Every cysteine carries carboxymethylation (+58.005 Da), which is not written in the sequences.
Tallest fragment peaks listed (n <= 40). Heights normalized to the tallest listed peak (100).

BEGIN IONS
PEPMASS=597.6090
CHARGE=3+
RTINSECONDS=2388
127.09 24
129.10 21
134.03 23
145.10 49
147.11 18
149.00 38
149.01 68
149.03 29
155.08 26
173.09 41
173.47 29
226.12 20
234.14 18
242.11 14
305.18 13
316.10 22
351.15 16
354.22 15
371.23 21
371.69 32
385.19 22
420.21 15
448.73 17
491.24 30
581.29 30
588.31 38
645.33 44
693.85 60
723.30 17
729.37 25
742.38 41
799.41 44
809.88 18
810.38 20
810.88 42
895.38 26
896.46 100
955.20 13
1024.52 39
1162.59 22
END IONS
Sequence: ATCAPQHGAPGPGPADASK
Probability: 99%
Molecular formula: C74H115N23O27S
Precursor mass error: -0.1 ppm
Explained intensity: 67%
Bond coverage: 15 of 18
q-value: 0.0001
Protein match: Filamin-A (FLNA, P21333)
Residues: 2541-2559
Order taken from the database: A1-T2, P5-Q6, G8-A9
Identified fragments: 147.11 y1+, 234.14 y2+, 305.18 y3+, 420.21 y4+, 491.24 y5+, 588.31 y6+, 645.33 y7+, 742.38 y8+, 371.69 y8++, 799.41 y9+, 896.46 y10+, 448.73 y10++, 1024.52 y12+, 581.29 y13++, 693.85 y15++, 729.37 y16++, 809.88 y17++, 173.09 b2+, 895.38 b9+, 129.10 y1-H2O+, 155.08 b2-H2O+, 316.10 b3-H2O+, 145.10 a2+, 226.12 int(PQ), 810.38 y17++ iso1

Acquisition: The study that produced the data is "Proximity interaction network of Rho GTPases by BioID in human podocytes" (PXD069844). Sampled organism(s): Homo sapiens. Sample conditions: material: immortalized podocytes, streptavidin pulldown. Digested with trypsin. The data come from Orbitrap Fusion.